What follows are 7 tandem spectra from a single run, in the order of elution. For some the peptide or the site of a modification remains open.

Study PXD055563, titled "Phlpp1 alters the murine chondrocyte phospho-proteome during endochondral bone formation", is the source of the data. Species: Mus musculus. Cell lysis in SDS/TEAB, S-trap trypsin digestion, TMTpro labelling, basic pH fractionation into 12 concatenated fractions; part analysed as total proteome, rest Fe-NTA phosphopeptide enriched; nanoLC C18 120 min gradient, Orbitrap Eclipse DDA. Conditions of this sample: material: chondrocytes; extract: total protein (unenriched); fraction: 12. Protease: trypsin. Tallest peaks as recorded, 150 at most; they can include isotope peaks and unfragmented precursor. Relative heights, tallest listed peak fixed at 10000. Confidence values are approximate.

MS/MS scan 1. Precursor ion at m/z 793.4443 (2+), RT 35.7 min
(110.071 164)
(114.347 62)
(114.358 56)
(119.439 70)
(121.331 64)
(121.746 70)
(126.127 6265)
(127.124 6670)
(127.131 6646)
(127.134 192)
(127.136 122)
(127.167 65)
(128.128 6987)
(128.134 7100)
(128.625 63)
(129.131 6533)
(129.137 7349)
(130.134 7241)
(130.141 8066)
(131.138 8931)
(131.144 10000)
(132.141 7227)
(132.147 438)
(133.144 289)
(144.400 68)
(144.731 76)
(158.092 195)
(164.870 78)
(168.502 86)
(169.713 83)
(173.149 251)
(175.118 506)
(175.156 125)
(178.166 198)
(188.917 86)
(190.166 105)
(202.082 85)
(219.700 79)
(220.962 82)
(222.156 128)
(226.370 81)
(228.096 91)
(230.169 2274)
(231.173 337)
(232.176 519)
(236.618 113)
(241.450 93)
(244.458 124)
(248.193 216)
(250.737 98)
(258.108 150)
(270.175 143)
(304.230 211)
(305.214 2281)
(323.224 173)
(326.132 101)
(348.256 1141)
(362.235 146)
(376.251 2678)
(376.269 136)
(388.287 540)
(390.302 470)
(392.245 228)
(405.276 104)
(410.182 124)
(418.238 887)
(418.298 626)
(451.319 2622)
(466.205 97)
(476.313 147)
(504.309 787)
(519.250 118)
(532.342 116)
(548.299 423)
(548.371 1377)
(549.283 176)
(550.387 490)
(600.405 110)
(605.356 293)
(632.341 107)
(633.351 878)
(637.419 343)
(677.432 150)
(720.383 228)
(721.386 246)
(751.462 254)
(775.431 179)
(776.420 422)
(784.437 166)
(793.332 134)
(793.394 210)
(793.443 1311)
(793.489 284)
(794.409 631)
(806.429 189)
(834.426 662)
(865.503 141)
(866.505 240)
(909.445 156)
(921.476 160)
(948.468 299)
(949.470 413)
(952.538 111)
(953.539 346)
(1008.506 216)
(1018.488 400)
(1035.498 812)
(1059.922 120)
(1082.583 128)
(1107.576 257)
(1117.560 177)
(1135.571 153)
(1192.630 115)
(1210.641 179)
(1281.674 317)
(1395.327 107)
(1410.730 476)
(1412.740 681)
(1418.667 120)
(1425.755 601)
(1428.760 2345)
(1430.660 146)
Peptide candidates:
#1 (tmtpro)-AQESNNSVK(tmtpro) picked at isotope +1, 0.99
Calculated monoisotopic mass: 1583.8764 Da | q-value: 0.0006
Fragment assignments: 126.127 tag reporter, 127.124 tag reporter, 127.131 tag reporter, 127.134 tag reporter, 127.136 tag reporter, 128.128 tag reporter, 128.134 tag reporter, 129.131 tag reporter, 129.137 tag reporter, 130.134 tag reporter, 130.141 tag reporter, 131.138 tag reporter, 131.144 tag reporter, 132.141 tag reporter, 132.147 tag reporter, 133.144 tag reporter, 305.214 intact tag, 348.256 a1, 376.251 b1, 451.319 y1, 476.313 a2, 504.309 b2, 550.387 y2, 605.356 a3, 633.351 b3, 637.419 y3, 720.383 b4, 721.386 b4 13C, 751.462 y4, 784.437 parent-NH3++, 806.429 a5, 834.426 b5, 865.503 y5, 866.505 y5 13C, 948.468 b6, 949.470 b6 13C, 952.538 y6, 953.539 y6 13C, 1035.498 b7

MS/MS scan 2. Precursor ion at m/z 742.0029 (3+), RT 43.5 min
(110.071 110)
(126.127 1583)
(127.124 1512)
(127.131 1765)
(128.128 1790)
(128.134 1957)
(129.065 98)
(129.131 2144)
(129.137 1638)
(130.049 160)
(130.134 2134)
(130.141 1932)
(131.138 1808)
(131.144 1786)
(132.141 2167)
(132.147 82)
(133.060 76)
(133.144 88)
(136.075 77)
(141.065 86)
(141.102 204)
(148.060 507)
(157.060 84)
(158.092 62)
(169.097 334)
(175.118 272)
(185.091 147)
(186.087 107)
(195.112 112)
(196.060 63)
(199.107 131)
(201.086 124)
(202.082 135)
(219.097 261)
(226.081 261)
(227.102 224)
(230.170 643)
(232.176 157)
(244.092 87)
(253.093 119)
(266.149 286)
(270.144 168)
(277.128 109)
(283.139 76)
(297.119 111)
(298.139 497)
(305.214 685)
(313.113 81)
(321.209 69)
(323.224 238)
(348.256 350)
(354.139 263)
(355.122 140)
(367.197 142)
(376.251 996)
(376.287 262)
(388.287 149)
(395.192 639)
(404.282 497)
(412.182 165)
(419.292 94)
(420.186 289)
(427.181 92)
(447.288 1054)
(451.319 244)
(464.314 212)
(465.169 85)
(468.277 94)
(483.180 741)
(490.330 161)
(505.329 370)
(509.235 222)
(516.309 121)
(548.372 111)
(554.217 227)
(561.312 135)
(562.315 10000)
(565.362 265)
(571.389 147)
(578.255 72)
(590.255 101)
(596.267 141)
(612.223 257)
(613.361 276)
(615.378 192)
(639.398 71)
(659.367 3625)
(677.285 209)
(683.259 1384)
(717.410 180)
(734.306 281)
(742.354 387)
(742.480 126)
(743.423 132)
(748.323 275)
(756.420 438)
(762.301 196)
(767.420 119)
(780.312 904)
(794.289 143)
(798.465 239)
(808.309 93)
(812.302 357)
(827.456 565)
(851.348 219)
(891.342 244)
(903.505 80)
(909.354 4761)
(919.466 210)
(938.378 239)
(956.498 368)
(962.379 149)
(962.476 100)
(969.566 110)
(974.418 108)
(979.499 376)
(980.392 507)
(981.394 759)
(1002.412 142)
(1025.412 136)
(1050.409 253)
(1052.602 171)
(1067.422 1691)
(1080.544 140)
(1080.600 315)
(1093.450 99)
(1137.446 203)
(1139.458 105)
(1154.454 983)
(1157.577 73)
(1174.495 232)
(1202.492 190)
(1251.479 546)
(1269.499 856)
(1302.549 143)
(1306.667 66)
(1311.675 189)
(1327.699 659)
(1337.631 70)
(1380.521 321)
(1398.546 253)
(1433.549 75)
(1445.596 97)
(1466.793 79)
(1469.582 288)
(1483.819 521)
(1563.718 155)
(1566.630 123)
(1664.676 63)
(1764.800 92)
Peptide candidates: no confident match

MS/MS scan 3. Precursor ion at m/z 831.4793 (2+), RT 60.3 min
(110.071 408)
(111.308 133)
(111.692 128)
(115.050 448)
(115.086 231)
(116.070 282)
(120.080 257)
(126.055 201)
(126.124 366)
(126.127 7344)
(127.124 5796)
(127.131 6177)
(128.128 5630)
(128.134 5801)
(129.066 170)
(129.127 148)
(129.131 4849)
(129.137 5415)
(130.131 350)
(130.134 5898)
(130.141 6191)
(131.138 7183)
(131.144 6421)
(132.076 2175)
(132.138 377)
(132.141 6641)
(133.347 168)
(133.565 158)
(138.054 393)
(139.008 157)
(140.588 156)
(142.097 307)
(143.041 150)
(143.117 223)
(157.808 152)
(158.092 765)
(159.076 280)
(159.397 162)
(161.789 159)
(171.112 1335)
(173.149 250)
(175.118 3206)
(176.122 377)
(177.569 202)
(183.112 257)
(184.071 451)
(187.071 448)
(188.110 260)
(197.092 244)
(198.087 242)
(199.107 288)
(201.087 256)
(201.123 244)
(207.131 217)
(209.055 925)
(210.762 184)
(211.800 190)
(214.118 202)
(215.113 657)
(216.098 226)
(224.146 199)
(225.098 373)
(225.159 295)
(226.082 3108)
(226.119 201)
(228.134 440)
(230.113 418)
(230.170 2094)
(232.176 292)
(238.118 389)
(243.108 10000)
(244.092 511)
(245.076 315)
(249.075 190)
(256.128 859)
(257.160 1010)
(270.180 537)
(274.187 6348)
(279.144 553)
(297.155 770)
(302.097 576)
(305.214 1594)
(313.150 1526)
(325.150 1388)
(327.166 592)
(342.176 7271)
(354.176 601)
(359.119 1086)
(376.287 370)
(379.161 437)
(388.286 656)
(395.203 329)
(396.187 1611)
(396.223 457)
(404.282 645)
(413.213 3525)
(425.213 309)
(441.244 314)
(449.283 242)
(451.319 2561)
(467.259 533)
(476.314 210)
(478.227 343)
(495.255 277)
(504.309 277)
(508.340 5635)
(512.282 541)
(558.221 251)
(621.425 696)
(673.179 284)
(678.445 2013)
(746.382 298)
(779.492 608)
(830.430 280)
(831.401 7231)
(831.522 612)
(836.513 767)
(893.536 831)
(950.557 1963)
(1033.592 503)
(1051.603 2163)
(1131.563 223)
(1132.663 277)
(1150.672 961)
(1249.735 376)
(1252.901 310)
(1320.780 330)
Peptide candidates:
#1 NQVAVVTGGGTGIGK(tmtpro), 0.99
Calculated monoisotopic mass: 1660.9433 Da | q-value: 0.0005
Fragment assignments: 115.050 internal-GG, 126.124 tag reporter, 126.127 tag reporter, 127.124 tag reporter, 127.131 tag reporter, 128.128 tag reporter, 128.134 tag reporter, 129.127 tag reporter, 129.131 tag reporter, 129.137 tag reporter, 130.131 tag reporter, 130.134 tag reporter, 130.141 tag reporter, 131.138 tag reporter, 131.144 tag reporter, 132.138 tag reporter, 132.141 tag reporter, 143.117 internal-VA-CO, 159.076 internal-TG, 171.112 internal-VA, 183.112 internal-VT-H2O, 198.087 internal-TGG-H2O, 201.123 internal-VT, 215.113 a2, 216.098 internal-TGG, 225.098 b2-H2O, 226.082 b2-NH3, 228.134 internal-QV, 243.108 b2, 270.180 internal-VAV, 305.214 intact tag, 325.150 b3-NH3, 342.176 b3, 395.203 b4-H2O, 396.187 b4-NH3, 413.213 b4, 451.319 y1, 495.255 b5-NH3, 508.340 y2, 512.282 b5, 621.425 y3, 678.445 y4, 779.492 y5, 836.513 y6, 893.536 y7, 950.557 y8, 1033.592 y9-H2O, 1051.603 y9, 1132.663 y10-H2O, 1150.672 y10, 1249.735 y11, 1320.780 y12

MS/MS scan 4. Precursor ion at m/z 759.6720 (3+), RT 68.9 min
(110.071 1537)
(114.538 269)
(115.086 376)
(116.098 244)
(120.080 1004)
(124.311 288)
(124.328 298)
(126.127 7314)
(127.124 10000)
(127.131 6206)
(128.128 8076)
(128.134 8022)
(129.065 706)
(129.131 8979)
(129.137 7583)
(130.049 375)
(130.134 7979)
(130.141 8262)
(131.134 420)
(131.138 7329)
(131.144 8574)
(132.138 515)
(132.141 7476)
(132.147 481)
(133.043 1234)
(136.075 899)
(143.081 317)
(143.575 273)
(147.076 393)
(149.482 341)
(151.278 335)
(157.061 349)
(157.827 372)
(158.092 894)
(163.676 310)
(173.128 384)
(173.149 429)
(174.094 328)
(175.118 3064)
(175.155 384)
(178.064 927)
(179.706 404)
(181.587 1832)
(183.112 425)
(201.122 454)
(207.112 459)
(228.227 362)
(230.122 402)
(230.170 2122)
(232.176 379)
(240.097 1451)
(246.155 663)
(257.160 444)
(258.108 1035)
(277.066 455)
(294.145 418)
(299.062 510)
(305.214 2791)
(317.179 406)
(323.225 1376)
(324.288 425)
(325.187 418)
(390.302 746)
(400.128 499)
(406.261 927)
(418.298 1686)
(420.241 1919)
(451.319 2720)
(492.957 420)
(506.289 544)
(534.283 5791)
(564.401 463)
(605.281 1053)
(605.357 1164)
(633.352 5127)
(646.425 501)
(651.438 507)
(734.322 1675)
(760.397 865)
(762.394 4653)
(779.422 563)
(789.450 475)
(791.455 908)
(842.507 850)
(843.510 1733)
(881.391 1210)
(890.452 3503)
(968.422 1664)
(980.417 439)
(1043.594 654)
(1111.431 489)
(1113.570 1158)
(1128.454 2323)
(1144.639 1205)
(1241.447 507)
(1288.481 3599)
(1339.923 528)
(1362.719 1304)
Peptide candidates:
#1 (tmtpro)-N(deam)NVEQVC(cam)C(cam)SFEC(cam)QAAR, 0.95
Calculated monoisotopic mass: 2275.9945 Da | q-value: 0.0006
Fragment assignments: 115.086 internal-AA-CO, 120.080 Imm-F, 126.127 tag reporter, 127.124 tag reporter, 127.131 tag reporter, 128.128 tag reporter, 128.134 tag reporter, 129.131 tag reporter, 129.137 tag reporter, 130.134 tag reporter, 130.141 tag reporter, 131.134 tag reporter, 131.138 tag reporter, 131.144 tag reporter, 132.138 tag reporter, 132.141 tag reporter, 132.147 tag reporter, 133.043 Imm-C(cam), 143.081 internal-AA, 158.092 y1-NH3, 175.118 y1, 240.097 internal-EQ-H2O, 246.155 y2, 258.108 internal-EQ, 305.214 intact tag, 420.241 b1, 506.289 a2, 534.283 b2, 605.281 y5, 605.357 a3, 633.352 b3, 734.322 y6, 762.394 b4, 881.391 y7, 890.452 b5, 968.422 y8, 1111.431 y9-NH3, 1128.454 y9, 1288.481 y10

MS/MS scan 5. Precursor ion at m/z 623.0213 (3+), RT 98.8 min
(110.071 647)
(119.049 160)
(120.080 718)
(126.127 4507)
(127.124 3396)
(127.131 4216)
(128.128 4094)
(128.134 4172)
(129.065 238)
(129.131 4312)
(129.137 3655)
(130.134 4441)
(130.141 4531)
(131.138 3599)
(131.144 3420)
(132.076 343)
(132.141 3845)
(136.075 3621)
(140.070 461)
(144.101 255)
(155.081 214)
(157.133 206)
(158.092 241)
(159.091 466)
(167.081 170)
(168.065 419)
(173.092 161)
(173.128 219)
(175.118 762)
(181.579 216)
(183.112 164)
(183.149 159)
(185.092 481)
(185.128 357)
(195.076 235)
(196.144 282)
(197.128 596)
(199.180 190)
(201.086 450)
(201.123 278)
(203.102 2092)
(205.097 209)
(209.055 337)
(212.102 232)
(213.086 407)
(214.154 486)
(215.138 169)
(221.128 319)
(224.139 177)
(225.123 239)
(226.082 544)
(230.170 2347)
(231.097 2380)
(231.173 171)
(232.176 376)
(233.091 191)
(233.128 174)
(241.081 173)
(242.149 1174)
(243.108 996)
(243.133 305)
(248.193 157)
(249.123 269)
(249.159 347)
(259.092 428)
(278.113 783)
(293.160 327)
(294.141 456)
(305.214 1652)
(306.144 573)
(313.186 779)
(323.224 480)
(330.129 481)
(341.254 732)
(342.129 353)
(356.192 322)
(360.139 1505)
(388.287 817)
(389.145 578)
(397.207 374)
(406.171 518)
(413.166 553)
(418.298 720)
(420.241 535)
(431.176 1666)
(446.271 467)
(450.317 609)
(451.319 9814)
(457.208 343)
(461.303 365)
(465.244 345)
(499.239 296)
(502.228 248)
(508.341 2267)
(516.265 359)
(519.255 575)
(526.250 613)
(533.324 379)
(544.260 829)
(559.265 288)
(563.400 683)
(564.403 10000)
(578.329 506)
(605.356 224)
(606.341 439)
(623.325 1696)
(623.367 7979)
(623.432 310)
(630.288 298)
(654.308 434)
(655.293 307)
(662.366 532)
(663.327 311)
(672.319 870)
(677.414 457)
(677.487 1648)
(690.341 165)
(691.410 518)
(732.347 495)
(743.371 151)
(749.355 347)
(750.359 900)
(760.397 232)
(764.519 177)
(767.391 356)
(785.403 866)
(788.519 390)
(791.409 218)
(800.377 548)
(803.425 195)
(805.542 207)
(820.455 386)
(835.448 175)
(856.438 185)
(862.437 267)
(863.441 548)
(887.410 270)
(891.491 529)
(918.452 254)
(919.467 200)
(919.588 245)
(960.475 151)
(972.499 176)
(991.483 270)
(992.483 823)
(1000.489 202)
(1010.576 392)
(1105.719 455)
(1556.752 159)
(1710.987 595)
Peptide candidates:
#1 TEEALQLYNQIIK(tmtpro), 0.99
Calculated monoisotopic mass: 1866.0423 Da | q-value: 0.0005
Fragment assignments: 126.127 tag reporter, 127.124 tag reporter, 127.131 tag reporter, 128.128 tag reporter, 128.134 tag reporter, 129.131 tag reporter, 129.137 tag reporter, 130.134 tag reporter, 130.141 tag reporter, 131.138 tag reporter, 131.144 tag reporter, 132.141 tag reporter, 136.075 Imm-Y, 157.133 internal-AL-CO, 173.092 internal-EA-CO, 185.128 internal-AL, 201.086 internal-EA, 203.102 a2, 213.086 b2-H2O, 214.154 internal-LQ-CO, 231.097 b2, 241.081 internal-EE-H2O, 242.149 internal-LQ, 243.108 internal-NQ, 259.092 internal-EE, 278.113 internal-YN, 305.214 intact tag, 313.186 internal-ALQ, 330.129 internal-EEA, 342.129 b3-H2O, 356.192 internal-NQI, 360.139 b3, 406.171 internal-YNQ, 413.166 b4-H2O, 431.176 b4, 451.319 y1, 516.265 a5, 519.255 internal-QLYN, 526.250 b5-H2O, 544.260 b5, 564.403 y2, 654.308 b6-H2O, 655.293 b6-NH3, 672.319 b6, 677.487 y3, 767.391 b7-H2O, 785.403 b7, 788.519 y4-NH3, 805.542 y4, 919.588 y5

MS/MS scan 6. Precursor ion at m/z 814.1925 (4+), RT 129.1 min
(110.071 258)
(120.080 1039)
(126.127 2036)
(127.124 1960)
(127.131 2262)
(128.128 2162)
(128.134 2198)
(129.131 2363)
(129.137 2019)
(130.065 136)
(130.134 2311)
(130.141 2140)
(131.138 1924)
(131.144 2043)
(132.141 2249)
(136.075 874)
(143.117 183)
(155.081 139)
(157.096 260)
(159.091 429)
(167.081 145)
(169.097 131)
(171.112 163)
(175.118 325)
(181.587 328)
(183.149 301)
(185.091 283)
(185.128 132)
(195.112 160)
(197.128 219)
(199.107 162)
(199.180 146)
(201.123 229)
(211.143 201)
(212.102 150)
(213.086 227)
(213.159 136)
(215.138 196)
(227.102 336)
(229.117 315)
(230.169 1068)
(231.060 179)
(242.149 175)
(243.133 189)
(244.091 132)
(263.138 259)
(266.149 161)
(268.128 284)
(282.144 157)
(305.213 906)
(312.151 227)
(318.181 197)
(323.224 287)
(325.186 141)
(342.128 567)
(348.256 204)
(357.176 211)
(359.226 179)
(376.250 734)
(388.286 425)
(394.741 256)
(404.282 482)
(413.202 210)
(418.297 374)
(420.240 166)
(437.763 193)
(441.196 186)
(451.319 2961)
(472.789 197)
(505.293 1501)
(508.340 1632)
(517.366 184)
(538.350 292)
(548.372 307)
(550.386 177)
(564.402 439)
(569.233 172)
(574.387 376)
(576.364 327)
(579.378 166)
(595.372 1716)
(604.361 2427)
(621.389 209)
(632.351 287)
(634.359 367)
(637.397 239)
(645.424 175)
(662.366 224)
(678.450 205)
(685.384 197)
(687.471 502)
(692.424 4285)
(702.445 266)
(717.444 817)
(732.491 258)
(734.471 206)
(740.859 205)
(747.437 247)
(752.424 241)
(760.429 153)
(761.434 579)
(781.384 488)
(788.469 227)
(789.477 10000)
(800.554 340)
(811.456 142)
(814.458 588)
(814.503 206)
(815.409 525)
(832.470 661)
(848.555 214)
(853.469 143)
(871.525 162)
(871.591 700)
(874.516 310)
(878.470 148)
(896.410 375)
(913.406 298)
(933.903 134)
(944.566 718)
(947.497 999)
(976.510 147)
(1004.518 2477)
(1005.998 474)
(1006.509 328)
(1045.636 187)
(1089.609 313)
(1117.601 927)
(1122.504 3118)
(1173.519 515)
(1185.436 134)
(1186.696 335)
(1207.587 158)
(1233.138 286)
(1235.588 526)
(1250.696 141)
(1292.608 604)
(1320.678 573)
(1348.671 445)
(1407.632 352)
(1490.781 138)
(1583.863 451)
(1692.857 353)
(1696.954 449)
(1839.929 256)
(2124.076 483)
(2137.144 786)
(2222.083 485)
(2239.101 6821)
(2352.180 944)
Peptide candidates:
#1 (tmtpro)-AEVLDDGLPEDVLFGNLDLLPPSGK(tmtpro) plus a sodium ion in place of a proton (+21.982 Da), site not determined, 0.90
Fragment assignments: 120.080 Imm-F, 126.127 tag reporter, 127.124 tag reporter, 127.131 tag reporter, 128.128 tag reporter, 128.134 tag reporter, 129.131 tag reporter, 129.137 tag reporter, 130.134 tag reporter, 130.141 tag reporter, 131.138 tag reporter, 131.144 tag reporter, 132.141 tag reporter, 143.117 internal-GL-CO, 157.096 internal-PS-CO, 167.081 internal-PS-H2O, 171.112 internal-GL, 183.149 internal-LP-CO, 185.091 internal-PS, 195.112 internal-PP, 201.123 internal-EV-CO, 211.143 internal-LP, 213.159 internal-VL, 229.117 internal-EV, 231.060 internal-DD, 282.144 internal-PPS, 305.213 intact tag, 318.181 internal-LFG, 348.256 a1, 376.250 b1, 451.319 y1, 505.293 b2, 508.340 y2, 576.364 a3, 595.372 y3, 604.361 b3, 692.424 y4, 717.444 b4, 789.477 y5, 832.470 b5, 947.497 b6, 1004.518 b7, 1089.609 a8, 1117.601 b8, 1692.857 b13, 1839.929 b14, 2124.076 b17, 2137.144 y17, 2222.083 b18-NH3, 2239.101 b18, 2352.180 b19

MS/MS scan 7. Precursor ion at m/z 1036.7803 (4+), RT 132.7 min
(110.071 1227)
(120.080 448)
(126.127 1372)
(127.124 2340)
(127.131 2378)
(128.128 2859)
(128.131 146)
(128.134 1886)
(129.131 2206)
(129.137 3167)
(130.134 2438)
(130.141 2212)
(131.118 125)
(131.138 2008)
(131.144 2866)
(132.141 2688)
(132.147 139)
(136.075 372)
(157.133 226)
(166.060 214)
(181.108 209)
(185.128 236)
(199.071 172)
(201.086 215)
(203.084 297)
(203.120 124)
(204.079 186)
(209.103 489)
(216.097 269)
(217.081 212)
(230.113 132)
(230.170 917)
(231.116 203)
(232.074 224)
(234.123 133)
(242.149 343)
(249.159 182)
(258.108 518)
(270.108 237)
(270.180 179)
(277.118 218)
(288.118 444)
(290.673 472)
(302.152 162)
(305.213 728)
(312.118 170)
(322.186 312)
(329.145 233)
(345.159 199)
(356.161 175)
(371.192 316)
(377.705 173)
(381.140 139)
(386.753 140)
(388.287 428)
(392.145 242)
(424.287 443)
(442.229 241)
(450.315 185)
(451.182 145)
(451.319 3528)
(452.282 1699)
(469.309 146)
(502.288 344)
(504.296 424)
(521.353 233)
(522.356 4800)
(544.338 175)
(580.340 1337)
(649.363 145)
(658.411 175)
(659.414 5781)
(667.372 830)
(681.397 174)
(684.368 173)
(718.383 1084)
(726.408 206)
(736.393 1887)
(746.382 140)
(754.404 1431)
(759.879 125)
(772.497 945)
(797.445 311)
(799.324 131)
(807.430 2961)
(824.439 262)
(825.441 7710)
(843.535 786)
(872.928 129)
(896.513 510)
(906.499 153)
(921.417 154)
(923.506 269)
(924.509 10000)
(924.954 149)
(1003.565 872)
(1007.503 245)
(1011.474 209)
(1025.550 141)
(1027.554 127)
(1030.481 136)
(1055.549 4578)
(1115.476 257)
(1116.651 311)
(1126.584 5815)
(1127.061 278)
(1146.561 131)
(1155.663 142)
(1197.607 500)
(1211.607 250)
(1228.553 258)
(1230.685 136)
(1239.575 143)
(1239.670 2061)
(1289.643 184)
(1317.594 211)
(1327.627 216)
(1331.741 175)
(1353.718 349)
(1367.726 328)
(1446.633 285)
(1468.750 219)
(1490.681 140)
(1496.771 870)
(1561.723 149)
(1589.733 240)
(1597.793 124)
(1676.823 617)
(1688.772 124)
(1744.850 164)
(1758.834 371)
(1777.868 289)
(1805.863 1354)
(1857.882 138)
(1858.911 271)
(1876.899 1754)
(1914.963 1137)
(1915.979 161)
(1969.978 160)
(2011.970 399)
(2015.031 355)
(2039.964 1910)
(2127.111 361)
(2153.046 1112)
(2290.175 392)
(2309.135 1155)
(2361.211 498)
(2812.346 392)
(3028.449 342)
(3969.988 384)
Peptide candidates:
#1 (tmtpro)-FQSSAVMALQEASEAYLVGLFEDTNLC(cam)AIHAK(tmtpro) + a sodium ion in place of a proton (+21.982 Da) (site open), 0.90
Fragment assignments: 110.071 Imm-H, 120.080 Imm-F, 126.127 tag reporter, 127.124 tag reporter, 127.131 tag reporter, 128.128 tag reporter, 128.131 tag reporter, 128.134 tag reporter, 129.131 tag reporter, 129.137 tag reporter, 130.134 tag reporter, 130.141 tag reporter, 131.138 tag reporter, 131.144 tag reporter, 132.141 tag reporter, 132.147 tag reporter, 136.075 Imm-Y, 157.133 internal-AL-CO, 181.108 internal-HA-CO, 185.128 internal-AL, 199.071 internal-SE-H2O, 201.086 internal-EA, 203.084 internal-MA, 203.120 internal-VM-CO, 204.079 internal-C(cam)A-CO, 209.103 internal-HA, 216.097 internal-QS, 217.081 internal-SE, 230.113 internal-QE-CO, 231.116 internal-VM, 232.074 internal-C(cam)A, 242.149 internal-LQ, 258.108 internal-QE, 270.108 internal-EAS-H2O, 270.180 internal-LVG, 277.118 internal-FE, 288.118 internal-EAS, 302.152 internal-AVM, 305.213 intact tag, 322.186 internal-AIH, 329.145 internal-QEA, 345.159 internal-LC(cam)A, 371.192 internal-LQE, 386.753 y4++, 424.287 a1, 442.229 internal-ALQE, 451.182 internal-SEAY, 451.319 y1, 452.282 b1, 502.288 y6++, 522.356 y2, 580.340 b2, 649.363 b3-H2O, 659.414 y3, 667.372 b3, 726.408 a4, 736.393 b4-H2O, 754.404 b4, 772.497 y4, 797.445 a5, 807.430 b5-H2O, 825.441 b5, 843.535 y5, 872.928 y12++, 896.513 a6, 906.499 b6-H2O, 924.509 b6, 1003.565 y6, 1027.554 a7, 1055.549 b7, 1116.651 y7, 1126.584 b8, 1230.685 y8, 1239.670 b9, 1331.741 y9, 1367.726 b10, 1468.750 y10, 1496.771 b11, 1597.793 y11, 1744.850 y12, 1914.963 y14, 1915.979 y14 13C, 2127.111 y16, 2290.175 y17, 2361.211 y18, 3028.449 b25